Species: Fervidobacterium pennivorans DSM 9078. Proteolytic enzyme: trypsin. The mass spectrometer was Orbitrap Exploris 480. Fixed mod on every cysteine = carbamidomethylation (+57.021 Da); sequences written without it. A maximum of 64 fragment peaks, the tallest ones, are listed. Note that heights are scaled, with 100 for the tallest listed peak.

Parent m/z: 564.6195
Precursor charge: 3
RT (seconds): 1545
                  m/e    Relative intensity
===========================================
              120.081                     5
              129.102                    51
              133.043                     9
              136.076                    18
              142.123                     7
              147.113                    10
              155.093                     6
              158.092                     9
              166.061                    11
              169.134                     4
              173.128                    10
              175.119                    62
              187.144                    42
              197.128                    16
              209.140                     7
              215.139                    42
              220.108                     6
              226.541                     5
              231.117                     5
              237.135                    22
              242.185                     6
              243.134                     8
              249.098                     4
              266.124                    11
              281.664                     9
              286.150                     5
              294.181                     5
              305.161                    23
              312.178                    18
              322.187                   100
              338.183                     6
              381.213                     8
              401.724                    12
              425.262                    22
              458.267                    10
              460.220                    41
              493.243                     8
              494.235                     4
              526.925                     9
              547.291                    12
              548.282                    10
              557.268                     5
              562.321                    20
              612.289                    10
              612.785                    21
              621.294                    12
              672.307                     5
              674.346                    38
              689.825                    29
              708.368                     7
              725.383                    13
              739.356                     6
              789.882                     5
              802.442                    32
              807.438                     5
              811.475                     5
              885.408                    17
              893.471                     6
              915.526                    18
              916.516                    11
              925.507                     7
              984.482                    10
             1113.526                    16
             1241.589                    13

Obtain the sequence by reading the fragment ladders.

The 3+ precursor ion, m/z 564.6195, has neutral mass 1690.837 Da.

From the C-terminus, the y series, with water plus one proton (19.018) as its origin:
y1 175.119: +156.101 = R
y2 312.178: +137.059 = H
y3 425.262: +113.084 = L/I
y4 562.321: +137.059 = H
y5 725.383: +163.062 = Y
y6 885.408: +160.025 = C(+57.02)
y7 984.482: +99.074 = V
y8 1113.526: +129.044 = E
y9 1241.589: +128.063 = Q
Delta mass, final y ion to intact peptide (MH+): 450.25 = an open gap

The b ions, taken from the N-terminus, build up from a proton (1.007):
b2 215.139: +214.132 = possibly L/I + T
b(n) 708.368: +493.229 = an open gap
b(n) 807.438: +99.070 = V

Between the cleavages of b 215.139 and y 1241.589, by the precursor mass: 236.12 = possibly H + V

Putting the steps together: (214.132 Da)(236.12 Da)QEVCYHLHR. This is not a full sequence. L = Leu or Ile.

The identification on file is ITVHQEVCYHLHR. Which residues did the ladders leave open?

The gap of 214.132 is IT, calculated 214.132.
The gap of 236.12 is VH, calculated 236.127.
The peptide's calculated mass is 1690.836 Da.

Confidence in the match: firm, 99%
Interpreted peaks:
| m/z | ion |
|---|---|
| 133.04 | imm. C(cam) |
| 136.08 | imm. Y |
| 158.09 | y1-NH3 |
| 175.12 | y1 |
| 187.14 | a2 |
| 197.13 | b2-H2O |
| 209.14 | internal VH-CO |
| 215.14 | b2 |
| 237.14 | internal VH |
| 266.12 | internal HQ |
| 281.66 | y4++ |
| 312.18 | y2 |
| 338.18 | internal TVH |
| 425.26 | y3 |
| 460.22 | y10+++ |
| 493.24 | y11+++ |
| 494.24 | internal VHQE |
| 526.93 | y12+++ |
| 557.27 | y8++ |
| 562.32 | y4 |
| 612.29 | y9-H2O++ |
| 612.79 | y9-NH3++ |
| 621.29 | y9++ |
| 689.83 | y10++ |
| 708.37 | b6 |
| 725.38 | y5 |
| 739.36 | y11++ |
| 789.88 | y12++ |
| 807.44 | b7 |
| 885.41 | y6 |
| 984.48 | y7 |
| 1113.53 | y8 |
| 1241.59 | y9 |